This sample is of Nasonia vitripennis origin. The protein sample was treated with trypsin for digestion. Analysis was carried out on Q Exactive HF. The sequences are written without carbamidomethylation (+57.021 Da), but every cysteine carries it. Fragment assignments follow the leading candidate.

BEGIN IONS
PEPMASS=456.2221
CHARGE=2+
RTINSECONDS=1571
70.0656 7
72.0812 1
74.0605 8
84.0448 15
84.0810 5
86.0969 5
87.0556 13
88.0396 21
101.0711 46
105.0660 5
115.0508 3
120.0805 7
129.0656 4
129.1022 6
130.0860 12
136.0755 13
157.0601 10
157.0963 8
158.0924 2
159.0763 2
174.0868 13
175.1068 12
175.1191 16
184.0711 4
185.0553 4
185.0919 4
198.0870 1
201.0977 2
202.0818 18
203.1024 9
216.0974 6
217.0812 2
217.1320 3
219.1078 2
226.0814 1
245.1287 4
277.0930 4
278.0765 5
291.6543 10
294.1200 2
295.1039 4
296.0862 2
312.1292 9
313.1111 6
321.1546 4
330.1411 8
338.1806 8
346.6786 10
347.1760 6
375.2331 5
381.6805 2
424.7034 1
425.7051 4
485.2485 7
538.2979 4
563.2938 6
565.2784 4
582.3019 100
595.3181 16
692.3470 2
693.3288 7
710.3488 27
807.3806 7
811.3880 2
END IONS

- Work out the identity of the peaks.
    175.12 y1 +R
  338.18 y2 +Y
  485.25 y3 +F
  582.30 y4 +P
  291.65 y4++
  202.08 b2 +NS
  330.14 b3 +Q
  158.09 y1-NH3
  321.15 y2-NH3
  565.28 y4-NH3
  693.33 y5-NH3
  184.07 b2-H2O
  185.06 b2-NH3
  312.13 b3-H2O
  313.11 b3-NH3
  87.06 a1
  174.09 a2
  198.09 SQ-H2O internal
  216.10 SQ internal
  217.13 PF-CO internal
  245.13 PF internal
  70.07 immonium P
  84.04 immonium Q-NH3
  101.07 immonium Q
  120.08 immonium F
  136.08 immonium Y

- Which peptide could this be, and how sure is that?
  NSQPFYR
Match probability: 0.99
Apparently also in the isolation window: TTDGYSLR (2+, m/z 456.72): b2 203.10, y3 375.23, y4 538.30, y5 595.32, y6 710.35, y7 811.39